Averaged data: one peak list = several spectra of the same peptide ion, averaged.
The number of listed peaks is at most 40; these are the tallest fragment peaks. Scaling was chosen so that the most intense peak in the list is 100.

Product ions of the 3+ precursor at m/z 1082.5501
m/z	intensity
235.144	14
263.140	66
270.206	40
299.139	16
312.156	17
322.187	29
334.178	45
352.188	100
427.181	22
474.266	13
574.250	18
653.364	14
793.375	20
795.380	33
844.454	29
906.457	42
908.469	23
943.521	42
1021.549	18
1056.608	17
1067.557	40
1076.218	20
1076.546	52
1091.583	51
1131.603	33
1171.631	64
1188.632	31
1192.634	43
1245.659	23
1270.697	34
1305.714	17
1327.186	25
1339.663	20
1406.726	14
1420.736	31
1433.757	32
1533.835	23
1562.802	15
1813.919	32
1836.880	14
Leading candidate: LGN(+0.98)NVSIGAN(+0.98)AVIESGVELGDNVIIGAGC(+57.02)FVGK, probability 0.25; alternatively LGNN(+0.98)VSIGAN(+0.98)AVIESGVELGDNVIIGAGC(+57.02)FVGK, probability 0.20; alternatively LGN(+0.98)N(+0.98)VSIGANAVIESGVELGDNVIIGAGC(+57.02)FVGK, probability 0.15; alternatively something unlisted, probability 0.40
Localization is not certain.
Explained peaks (first sequence): [(334.178, "y6++"), (795.380, "y8+"), (908.469, "y9+"), (1021.549, "y10+"), (1067.557, "y21++"), (1076.546, "precursor-H2O+++"), (1245.659, "y25++"), (1406.726, "y14+")]

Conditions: The sample comes from Escherichia coli. Ion dissociation was performed by HCD.